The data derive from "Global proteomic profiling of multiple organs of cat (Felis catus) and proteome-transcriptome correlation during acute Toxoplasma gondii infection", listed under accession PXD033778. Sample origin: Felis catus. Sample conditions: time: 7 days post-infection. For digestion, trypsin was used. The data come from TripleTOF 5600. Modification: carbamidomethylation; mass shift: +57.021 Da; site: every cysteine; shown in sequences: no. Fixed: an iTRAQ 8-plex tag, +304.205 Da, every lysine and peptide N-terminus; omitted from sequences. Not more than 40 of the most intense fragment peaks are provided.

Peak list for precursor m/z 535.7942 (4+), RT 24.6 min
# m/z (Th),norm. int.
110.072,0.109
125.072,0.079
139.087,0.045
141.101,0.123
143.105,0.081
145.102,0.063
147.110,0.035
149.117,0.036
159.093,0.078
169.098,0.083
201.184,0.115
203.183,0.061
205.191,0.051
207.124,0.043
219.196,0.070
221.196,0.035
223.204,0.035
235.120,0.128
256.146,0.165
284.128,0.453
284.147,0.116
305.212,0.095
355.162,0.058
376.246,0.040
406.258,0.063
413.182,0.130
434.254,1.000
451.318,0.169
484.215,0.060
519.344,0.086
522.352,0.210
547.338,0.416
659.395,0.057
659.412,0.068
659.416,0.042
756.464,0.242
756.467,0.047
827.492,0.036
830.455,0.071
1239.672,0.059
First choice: EIPADAPWEAPHAK 0.99
Chemical formula: C84[13C]14H150N24[15N]2O27; Precursor mass error: -4.5 ppm; Share of listed intensity explained: 63%; Bond coverage: 9 of 13; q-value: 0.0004; Protein: Amine oxidase (MAOA, A0ABI7VU70); Position in protein: 736-749; Organism: Felis catus; Precursor neutral mass: 2139.148 Da
Assignments:
mz,ion
110.072,imm H
141.101,int. PA-CO
159.093,imm W
169.098,int. PA
207.124,int. PH-CO
235.120,int. PH
305.212,cleaved tag
355.162,int. PADA
406.258,a1
413.182,int. PWE
434.254,b1
451.318,y1
484.215,int. APWE
519.344,a2
522.352,y2
547.338,b2
659.416,y3
756.467,y4
827.492,y5
830.455,b5
1239.672,y8